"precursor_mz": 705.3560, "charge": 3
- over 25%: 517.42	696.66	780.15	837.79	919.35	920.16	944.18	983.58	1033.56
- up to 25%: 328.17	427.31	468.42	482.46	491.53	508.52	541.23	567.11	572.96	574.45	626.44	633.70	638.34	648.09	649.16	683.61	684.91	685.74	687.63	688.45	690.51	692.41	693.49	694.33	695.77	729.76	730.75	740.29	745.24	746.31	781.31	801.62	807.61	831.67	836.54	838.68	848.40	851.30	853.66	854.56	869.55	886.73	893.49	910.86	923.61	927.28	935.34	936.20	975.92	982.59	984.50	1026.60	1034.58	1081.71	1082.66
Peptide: NIDAVINIEVPEEELM(+15.99)NR [very high]
Calculated mass: 2113.0361 Da
Explained intensity: 33%
Cleavages seen: 10 of 17
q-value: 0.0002
Neutral mass: 2113.046 Da
Labelled peaks: 517.42: y8 2+, 541.23: b10 2+, 567.11: y9 2+, 626.44: b6, 740.29: b7, 745.24: y12 2+, 801.62: y13 2+, 807.61: y6, 836.54: b8-NH3, 851.30: y14 2+, 853.66: b8, 886.73: y15 2+, 944.18: y16 2+, 982.59: b9, 1033.56: y8, 1034.58: y8 M+1, 1081.71: b10

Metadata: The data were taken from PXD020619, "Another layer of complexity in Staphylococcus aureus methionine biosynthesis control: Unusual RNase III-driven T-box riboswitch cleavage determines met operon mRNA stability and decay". The material is from Staphylococcus aureus subsp. aureus str. Newman. Recorded for this sample: strain: Newman; material: cells; medium: chemically defined medium without methionine; treatment: methionine addition after methionine deprivation; dose: 10 mM methionine; time: 60 min after methionine addition; method: Orbitrap Elite, label-free. Digest: trypsin. Peptide fragmentation: CID. Low-resolution MS/MS; allow 0.5 m/z on fragment masses.